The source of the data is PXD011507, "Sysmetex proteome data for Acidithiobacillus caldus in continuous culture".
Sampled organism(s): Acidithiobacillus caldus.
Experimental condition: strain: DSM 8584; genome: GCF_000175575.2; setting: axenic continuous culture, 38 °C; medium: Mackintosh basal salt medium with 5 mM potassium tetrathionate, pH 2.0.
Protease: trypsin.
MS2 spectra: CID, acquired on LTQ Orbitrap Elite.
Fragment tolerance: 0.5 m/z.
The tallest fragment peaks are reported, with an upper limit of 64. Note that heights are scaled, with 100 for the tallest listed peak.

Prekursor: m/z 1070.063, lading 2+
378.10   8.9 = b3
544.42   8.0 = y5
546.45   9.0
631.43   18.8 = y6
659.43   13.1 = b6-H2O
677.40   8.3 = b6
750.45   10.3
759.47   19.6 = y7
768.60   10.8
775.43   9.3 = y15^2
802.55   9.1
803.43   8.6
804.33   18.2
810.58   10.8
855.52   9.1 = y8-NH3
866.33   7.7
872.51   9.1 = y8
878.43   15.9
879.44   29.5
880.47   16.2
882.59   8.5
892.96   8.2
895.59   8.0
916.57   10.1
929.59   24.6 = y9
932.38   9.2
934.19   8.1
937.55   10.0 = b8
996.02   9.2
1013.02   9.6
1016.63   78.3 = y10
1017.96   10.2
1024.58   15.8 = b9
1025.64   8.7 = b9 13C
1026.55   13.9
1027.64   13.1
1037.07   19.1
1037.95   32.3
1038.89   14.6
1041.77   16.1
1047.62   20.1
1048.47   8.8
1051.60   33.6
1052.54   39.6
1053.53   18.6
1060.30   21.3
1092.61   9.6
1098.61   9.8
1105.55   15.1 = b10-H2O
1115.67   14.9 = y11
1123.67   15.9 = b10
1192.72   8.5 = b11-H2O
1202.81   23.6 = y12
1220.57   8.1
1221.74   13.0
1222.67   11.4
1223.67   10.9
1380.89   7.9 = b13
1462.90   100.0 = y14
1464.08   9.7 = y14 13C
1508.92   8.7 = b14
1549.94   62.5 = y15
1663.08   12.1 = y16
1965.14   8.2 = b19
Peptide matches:
1) VYDVLSPYSVSGLQSQAAVR	99%
Matched intensity: 49%
Cleavages seen: 13 of 19
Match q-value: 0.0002
Organism: Acidithiobacillus caldus
Neutral mass: 2138.111 Da